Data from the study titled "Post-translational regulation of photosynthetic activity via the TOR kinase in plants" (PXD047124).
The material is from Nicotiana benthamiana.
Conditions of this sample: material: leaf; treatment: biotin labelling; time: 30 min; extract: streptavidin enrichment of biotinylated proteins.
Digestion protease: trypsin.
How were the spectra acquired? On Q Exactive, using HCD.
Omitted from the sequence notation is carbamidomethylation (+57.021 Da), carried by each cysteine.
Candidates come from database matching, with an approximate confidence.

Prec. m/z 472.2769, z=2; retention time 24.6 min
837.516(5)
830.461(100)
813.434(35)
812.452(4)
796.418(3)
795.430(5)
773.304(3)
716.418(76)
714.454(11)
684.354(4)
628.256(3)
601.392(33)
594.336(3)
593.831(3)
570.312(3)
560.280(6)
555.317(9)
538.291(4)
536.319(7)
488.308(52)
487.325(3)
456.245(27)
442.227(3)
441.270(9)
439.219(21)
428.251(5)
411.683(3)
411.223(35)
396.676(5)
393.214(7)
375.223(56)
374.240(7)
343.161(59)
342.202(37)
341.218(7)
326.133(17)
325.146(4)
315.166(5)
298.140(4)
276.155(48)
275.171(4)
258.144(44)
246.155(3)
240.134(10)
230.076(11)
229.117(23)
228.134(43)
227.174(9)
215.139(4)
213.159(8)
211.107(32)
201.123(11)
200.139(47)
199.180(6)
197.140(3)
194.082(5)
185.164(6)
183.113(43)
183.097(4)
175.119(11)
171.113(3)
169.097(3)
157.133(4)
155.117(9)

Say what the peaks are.
276.155 is y2 +EK | 375.223 is y3 +V | 488.308 is y4 +L | 601.392 is y5 +L | 716.418 is y6 +D | 830.461 is y7 +N | 228.134 is b2 +LN | 343.161 is b3 +D | 456.245 is b4 +L | 258.144 is y2-18 | 812.452 is y7-18 | 813.434 is y7-17 | 211.107 is b2-17 | 326.133 is b3-17 | 439.219 is b4-17 | 200.139 is a2 | 315.166 is a3 | 428.251 is a4 | 185.164 is internal LV-28 | 199.180 is internal LL-28 | 201.123 is internal DL-28 | 213.159 is internal LV | 227.174 is internal LL | 229.117 is internal DL | 230.076 is internal ND | 342.202 is internal DLL | 441.270 is internal DLLV

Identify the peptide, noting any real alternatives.
- LNDLLVEK [firm, 99%]

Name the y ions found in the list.
y2, y3, y4, y5, y6 and y7.

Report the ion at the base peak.
Peak at m/z 830.461, assigned y7: the last 7 residues (NDLLVEK), charge 1+.

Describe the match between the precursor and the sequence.
The error is +0.7 ppm, given a calculated m/z of 472.2766.